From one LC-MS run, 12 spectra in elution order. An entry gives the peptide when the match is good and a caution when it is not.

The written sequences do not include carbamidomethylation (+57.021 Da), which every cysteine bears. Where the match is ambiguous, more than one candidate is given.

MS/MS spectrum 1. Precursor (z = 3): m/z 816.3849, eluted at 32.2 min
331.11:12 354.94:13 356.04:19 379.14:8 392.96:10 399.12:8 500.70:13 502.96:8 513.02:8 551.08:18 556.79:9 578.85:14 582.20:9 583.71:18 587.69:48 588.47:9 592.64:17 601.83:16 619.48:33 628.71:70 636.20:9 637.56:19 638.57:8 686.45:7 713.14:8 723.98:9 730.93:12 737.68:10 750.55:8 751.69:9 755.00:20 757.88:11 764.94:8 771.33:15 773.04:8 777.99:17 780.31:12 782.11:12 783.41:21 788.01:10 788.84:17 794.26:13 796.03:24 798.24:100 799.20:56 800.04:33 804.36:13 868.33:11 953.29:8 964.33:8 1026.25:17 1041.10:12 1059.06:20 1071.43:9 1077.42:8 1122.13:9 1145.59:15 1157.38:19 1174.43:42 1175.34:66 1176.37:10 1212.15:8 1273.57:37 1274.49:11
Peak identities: 331.11 (y3); 500.70 (b9++); 587.69 (y12++); 601.83 (b11++); 637.56 (b12++); 713.14 (b6); 777.99 (b15-H2O++); 788.84 (y16++); 868.33 (y18++); 1059.06 (b21++); 1077.42 (y11); 1174.43 (y12); 1273.57 (b12); 1274.49 (b12 isotope)
Assignment: TQEKPEGTETTAPTTN[+0.9840]GSLGDPSK
Posterior probability: 0.80
Next best: none close

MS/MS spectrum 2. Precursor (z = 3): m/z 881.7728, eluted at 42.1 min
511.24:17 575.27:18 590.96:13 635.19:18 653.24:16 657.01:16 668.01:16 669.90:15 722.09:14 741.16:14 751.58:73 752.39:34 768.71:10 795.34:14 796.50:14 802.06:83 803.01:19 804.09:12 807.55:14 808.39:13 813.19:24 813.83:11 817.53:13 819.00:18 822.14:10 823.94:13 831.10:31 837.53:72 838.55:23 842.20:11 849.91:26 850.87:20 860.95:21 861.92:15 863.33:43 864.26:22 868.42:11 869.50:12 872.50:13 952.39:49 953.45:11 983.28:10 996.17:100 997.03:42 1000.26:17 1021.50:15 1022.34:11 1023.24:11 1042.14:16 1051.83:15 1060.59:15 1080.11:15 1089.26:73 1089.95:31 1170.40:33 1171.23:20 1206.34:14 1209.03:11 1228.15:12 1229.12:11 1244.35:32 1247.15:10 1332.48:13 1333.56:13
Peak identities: 635.19 (b6-H2O); 653.24 (b6); 751.58 (y14++); 796.50 (y7); 802.06 (y15++); 837.53 (y16++); 869.50 (b8); 952.39 (y18++ or b9-H2O); 996.17 (y19++); 1021.50 (y9); 1022.34 (y9 isotope); 1060.59 (y20++); 1089.26 (y21++); 1170.40 (y22++ or b23++); 1228.15 (y23++); 1333.56 (y12)
Assignment: TSDYGQ[+0.9840]SETATPALAQPQPAKPVER
Posterior probability: 0.60
Next best: TSDYGQSETATPALAQPQPAKPVER picked at isotope +1, 0.35
The 1 Da shift has two readings: isotope or deamidation.

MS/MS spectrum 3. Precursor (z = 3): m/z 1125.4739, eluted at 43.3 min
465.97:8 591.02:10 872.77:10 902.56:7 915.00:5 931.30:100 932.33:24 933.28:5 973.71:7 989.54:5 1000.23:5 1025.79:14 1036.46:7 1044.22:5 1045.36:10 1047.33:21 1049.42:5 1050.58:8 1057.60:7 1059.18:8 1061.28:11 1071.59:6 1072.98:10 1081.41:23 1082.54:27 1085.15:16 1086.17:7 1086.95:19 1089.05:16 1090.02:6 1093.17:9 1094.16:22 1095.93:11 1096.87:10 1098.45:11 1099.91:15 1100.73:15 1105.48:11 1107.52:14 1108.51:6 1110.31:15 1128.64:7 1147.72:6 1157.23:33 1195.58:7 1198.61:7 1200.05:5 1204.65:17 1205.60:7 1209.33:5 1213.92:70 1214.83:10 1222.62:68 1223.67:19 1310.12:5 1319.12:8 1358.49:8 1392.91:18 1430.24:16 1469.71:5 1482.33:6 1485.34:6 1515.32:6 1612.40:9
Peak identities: 591.02 (y5); 872.77 (y17++ or b17++); 931.30 (y9); 1047.33 (b11); 1072.98 (b21++); 1082.54 (y32+++); 1086.95 (y21-H2O++); 1095.93 (y21++); 1098.45 (y11-NH3); 1157.23 (b23-H2O++); 1213.92 (b24-H2O++ or b24-NH3++); 1222.62 (b24++); 1358.49 (y13); 1430.24 (y28++)
Assignment: EAEGEGNTGSDHQ[+0.9840]STELDGTQDAIPAGDESEAR
Posterior probability: 0.40
Next best: EAEGEGN[+0.9840]TGSDHQSTELDGTQDAIPAGDESEAR, 0.25; EAEGEGNTGSDHQSTELDGTQ[+0.9840]DAIPAGDESEAR, 0.10
The doubt is over which residue is modified.

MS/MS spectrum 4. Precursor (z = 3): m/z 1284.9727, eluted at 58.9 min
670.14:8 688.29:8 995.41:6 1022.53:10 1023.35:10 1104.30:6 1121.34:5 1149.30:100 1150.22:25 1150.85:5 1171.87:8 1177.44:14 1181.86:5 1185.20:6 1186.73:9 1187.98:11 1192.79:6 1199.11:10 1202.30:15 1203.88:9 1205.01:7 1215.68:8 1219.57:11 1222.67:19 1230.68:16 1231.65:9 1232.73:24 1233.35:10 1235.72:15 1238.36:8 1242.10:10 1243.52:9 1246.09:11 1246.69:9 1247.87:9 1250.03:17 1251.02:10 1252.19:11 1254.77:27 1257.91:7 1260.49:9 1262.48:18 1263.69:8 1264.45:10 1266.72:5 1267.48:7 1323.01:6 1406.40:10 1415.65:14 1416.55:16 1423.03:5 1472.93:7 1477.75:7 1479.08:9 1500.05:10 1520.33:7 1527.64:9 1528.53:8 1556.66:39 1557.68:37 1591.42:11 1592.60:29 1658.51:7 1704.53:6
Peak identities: 1022.53 (b10); 1215.68 (b12-NH3); 1232.73 (b12); 1250.03 (b23++ or b34+++); 1262.48 (y22++); 1415.65 (y25++); 1527.64 (b28++); 1704.53 (b31++)
Assignment: KGSPDQPQALPLPEQAQEQAQEQAQEQVQPKPLES picked at isotope +1
Posterior probability: 0.45
Next best: none close

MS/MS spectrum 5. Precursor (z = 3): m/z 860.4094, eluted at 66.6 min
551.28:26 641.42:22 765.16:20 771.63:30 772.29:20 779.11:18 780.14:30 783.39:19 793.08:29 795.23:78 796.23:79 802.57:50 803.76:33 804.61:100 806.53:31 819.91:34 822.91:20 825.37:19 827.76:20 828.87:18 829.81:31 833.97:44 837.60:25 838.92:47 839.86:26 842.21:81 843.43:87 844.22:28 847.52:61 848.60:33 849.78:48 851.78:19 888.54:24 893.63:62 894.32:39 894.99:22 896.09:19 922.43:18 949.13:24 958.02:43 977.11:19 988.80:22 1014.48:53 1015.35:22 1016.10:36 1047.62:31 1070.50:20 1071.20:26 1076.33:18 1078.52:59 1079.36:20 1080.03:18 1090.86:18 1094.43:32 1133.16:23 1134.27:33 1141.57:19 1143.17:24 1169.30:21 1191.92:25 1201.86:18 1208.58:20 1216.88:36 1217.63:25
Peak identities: 551.28 (y4); 641.42 (b12++); 783.39 (b8-H2O); 843.43 (b15++); 893.63 (y7); 894.32 (b16++); 949.13 (b17-H2O++); 958.02 (b17++); 1014.48 (b18++); 1047.62 (b10); 1078.52 (b19++); 1090.86 (y19++); 1143.17 (b20++); 1216.88 (b21++)
Assignment: RIEGGSSNVFSM[+15.9949]FEQTQIQEFK picked at isotope +1
Posterior probability: 0.35
Next best: none close

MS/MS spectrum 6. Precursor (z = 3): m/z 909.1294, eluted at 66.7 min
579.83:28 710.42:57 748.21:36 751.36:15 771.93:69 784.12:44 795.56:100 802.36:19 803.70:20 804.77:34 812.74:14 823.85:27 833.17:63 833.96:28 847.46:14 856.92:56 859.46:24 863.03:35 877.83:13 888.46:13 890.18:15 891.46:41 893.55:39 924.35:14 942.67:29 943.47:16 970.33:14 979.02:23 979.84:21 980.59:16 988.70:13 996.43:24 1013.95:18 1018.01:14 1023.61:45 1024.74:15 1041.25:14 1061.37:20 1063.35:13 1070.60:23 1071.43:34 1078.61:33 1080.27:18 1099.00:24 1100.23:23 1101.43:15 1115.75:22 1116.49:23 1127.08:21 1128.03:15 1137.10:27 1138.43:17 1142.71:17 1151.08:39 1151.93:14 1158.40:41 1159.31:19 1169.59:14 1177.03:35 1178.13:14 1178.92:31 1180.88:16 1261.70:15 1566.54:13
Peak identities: 784.12 (y15++); 802.36 (b8); 812.74 (y16++); 877.83 (b18++); 970.33 (b20++); 1013.95 (b21++); 1018.01 (y20++); 1070.60 (b22++)
Assignment: VASSSQELAQVGPAAMLNGQSLQSPPR picked at isotope +2
Posterior probability: 0.40
Next best: PQGFRDTVVTSACSLQTEGSLSTRK, 0.20
Another sequence also explains some of the peaks.

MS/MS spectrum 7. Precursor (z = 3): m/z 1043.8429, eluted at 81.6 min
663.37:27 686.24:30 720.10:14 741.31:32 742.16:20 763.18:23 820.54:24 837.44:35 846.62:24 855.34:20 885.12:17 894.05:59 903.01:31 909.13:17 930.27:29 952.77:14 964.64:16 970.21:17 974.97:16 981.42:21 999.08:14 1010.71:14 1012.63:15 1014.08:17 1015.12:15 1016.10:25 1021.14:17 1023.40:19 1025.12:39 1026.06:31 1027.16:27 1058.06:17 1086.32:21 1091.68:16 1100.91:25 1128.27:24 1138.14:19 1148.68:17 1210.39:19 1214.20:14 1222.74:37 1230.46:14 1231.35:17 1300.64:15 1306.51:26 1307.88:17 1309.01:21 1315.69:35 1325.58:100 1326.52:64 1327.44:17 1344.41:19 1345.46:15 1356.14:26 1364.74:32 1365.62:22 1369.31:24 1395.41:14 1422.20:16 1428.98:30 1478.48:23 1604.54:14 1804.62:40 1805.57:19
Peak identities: nothing assigned
Assignment: unknown

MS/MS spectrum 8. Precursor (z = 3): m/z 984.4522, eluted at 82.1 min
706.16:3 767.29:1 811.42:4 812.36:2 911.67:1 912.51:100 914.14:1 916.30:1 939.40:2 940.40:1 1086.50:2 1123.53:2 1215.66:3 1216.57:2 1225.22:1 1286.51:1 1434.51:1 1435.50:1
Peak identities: 706.16 (b6); 811.42 (y7); 812.36 (y7 isotope); 939.40 (y8); 940.40 (y8 isotope); 1086.50 (y9); 1123.53 (y20++)
Assignment: CCAEANPPACYGTVLAEFQPLVEEPK picked at isotope +1
Posterior probability: 0.60
Next best: none close

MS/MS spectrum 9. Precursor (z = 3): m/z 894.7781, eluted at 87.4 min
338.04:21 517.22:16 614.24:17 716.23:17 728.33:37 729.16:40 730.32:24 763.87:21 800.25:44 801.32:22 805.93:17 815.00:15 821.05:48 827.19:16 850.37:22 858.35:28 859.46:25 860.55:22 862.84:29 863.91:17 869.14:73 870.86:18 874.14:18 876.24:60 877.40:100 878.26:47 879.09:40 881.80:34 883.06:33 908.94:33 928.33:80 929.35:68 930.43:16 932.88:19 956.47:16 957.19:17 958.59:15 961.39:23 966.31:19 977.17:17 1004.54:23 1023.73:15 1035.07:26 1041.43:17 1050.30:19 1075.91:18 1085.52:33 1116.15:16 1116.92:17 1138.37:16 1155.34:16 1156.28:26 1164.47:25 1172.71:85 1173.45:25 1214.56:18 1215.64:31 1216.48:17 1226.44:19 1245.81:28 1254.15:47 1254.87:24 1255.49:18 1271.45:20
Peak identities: 338.04 (y2); 614.24 (y4); 728.33 (b13++); 729.16 (y5); 730.32 (y5 isotope); 763.87 (b14++); 800.25 (y6); 801.32 (y6 isotope); 805.93 (y14++); 821.05 (b15++); 870.86 (y15++); 877.40 (b16++); 928.33 (y7); 977.17 (b18++); 1041.43 (y8); 1085.52 (y18++); 1116.15 (b20++); 1138.37 (y9-NH3); 1155.34 (y9); 1172.71 (b21++); 1226.44 (y10); 1254.15 (b22++); 1271.45 (b11)
Assignment: LLN[+0.9840]NGDKWEAEIAANIQADYLYR picked at isotope +1
Posterior probability: 0.90
Next best: none close

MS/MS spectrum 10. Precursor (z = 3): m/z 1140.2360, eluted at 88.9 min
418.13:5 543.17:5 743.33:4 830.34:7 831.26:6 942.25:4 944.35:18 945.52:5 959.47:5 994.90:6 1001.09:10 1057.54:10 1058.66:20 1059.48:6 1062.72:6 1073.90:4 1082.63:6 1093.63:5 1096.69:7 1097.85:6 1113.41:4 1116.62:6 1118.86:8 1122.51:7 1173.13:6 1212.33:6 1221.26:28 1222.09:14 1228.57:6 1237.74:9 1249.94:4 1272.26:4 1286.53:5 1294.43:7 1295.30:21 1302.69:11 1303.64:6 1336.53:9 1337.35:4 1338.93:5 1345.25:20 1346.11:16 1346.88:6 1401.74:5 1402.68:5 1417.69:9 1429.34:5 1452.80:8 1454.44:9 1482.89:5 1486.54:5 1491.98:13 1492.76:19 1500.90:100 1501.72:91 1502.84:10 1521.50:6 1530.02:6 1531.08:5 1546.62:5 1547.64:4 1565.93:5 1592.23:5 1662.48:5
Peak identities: 418.13 (b4); 543.17 (y5); 743.33 (y7); 944.35 (y9 or y18-H2O++); 959.47 (b9-H2O); 1001.09 (b18++ or y28+++); 1057.54 (y10); 1058.66 (b19++); 1221.26 (y23++); 1237.74 (b23++); 1302.69 (y13); 1303.64 (y13 isotope); 1336.53 (y25-NH3++ or y25-H2O++); 1345.25 (y25++); 1401.74 (y26++); 1417.69 (y14); 1491.98 (y28-H2O++); 1500.90 (y28++); 1546.62 (y15); 1547.64 (y15 isotope); 1565.93 (b30++)
Assignment: MTGQPTITFPISHTMLDEDGTSLNSSILAALR picked at isotope +1
Posterior probability: 0.55
Next best: MTGQPTITFPISHTMLDEDGTSLN[+0.9840]SSILAALR, 0.25

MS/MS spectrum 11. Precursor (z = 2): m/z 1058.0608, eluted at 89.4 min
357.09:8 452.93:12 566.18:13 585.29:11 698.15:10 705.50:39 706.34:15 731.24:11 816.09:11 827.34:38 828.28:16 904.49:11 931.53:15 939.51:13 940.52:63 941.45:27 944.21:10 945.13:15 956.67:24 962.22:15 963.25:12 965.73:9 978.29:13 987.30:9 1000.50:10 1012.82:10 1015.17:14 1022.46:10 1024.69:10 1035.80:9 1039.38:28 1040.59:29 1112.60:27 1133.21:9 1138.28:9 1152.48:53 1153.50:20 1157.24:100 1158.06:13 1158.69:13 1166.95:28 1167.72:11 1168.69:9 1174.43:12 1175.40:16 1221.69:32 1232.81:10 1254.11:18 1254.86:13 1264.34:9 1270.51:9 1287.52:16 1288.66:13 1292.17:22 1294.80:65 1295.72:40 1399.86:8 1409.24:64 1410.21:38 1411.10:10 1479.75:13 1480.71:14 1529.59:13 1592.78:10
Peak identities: 357.09 (y3); 585.29 (y6); 698.15 (y7); 731.24 (b7-H2O); 827.34 (y8); 828.28 (y8 isotope); 940.52 (y9); 941.45 (y9 isotope); 944.21 (b9-H2O); 945.13 (b9-NH3); 956.67 (y18++); 962.22 (b9); 1022.46 (y10-NH3); 1039.38 (y10); 1152.48 (y11); 1153.50 (y11 isotope); 1174.43 (b11); 1270.51 (b12-NH3); 1287.52 (b12); 1288.66 (b12 isotope); 1479.75 (y14); 1480.71 (y14 isotope); 1529.59 (b14); 1592.78 (y15)
Assignment: SDFN[+0.9840]GLNNVLVIELGGNPLK picked at isotope +1
Posterior probability: 0.80
Next best: none close

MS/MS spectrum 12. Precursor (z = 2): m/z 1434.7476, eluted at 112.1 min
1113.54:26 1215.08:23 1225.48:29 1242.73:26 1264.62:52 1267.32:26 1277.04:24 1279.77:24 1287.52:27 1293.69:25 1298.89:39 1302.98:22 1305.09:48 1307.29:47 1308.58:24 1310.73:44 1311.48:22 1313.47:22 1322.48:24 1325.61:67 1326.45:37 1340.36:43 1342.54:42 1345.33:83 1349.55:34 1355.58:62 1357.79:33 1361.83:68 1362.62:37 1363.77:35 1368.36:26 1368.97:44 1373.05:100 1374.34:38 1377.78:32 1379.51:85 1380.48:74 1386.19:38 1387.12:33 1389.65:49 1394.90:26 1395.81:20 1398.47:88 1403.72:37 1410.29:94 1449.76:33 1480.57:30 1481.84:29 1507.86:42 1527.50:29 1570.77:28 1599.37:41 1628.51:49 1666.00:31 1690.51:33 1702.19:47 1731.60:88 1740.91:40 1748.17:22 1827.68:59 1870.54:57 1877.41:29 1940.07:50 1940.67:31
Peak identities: 1322.48 (y11); 1377.78 (y24++); 1379.51 (y12); 1380.48 (y12 isotope); 1480.57 (y13); 1740.91 (y15)
Assignment: LQPNLYVVAELFTGSEELDNIFVTR picked at isotope +1
Posterior probability: 0.40
Next best: YCTFNDDIQGTASVAVAGLLAALRITK, 0.05

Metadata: For digestion, trypsin was used. Fragmentation = CID. Fragment m/z values are accurate only to about 0.5.